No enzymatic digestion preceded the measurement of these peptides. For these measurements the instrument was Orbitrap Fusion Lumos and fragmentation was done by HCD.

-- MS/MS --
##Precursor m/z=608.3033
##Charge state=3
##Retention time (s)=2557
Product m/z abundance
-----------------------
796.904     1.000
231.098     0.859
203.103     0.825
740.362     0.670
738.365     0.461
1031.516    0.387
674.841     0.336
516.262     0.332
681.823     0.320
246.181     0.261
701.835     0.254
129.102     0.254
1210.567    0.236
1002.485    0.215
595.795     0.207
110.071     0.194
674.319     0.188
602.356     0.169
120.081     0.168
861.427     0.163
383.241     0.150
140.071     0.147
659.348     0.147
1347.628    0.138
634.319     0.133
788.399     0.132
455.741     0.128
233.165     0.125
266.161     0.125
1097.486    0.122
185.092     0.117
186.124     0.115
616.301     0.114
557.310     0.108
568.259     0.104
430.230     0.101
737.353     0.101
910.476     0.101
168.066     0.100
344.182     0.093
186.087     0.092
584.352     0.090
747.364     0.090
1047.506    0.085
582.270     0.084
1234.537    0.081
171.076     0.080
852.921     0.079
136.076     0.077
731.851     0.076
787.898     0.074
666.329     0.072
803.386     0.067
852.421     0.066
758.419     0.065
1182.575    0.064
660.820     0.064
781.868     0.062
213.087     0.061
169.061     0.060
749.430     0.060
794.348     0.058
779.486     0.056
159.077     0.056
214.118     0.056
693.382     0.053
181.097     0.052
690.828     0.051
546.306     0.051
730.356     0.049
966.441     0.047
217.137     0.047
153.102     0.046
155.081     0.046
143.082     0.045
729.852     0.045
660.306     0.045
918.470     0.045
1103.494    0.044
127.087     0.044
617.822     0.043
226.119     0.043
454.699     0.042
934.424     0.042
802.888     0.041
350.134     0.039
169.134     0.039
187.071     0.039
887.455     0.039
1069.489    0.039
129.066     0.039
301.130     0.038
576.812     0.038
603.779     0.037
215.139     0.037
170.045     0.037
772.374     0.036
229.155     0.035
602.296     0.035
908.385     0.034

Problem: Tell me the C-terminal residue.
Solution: V, that is, valine.

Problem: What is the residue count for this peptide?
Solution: The peptide has 14 residues.

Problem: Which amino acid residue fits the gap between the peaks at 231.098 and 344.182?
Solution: For a gap of 113.084, the match is leucine or isoleucine (L/I), with residue mass 113.084.

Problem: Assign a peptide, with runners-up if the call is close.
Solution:
1. TEIMNQREQFYHKV (confident, 99%)

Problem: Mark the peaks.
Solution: y2 (246.181); y3 (383.241); y4 (546.306); y9++ (617.822); y10++ (674.841); y11++ (740.362); y12++ (796.904); y13++ (861.427); b2 (231.098); b3 (344.182); y2-NH3 (229.155); y10-NH3++ (666.329); y11-NH3++ (731.851); y12-H2O++ (787.898); y12-NH3++ (788.399); y13-H2O++ (852.421); b2-H2O (213.087); a2 (203.103); precursor-H2O+++ (602.296); internal HK (266.161); internal YH (301.130); immonium H (110.071); immonium F (120.081); immonium Y (136.076); y13-H2O++ isotope (852.921)

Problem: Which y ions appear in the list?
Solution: y2, y3, y4, y9, y10, y11, y12 and y13.

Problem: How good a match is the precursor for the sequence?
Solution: Theory gives m/z 608.3017; the error is then +2.7 ppm.

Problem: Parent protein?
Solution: Hydroxymethylglutaryl-CoA synthase, mitochondrial (HMGCS2, P54868), residues 461 to 474.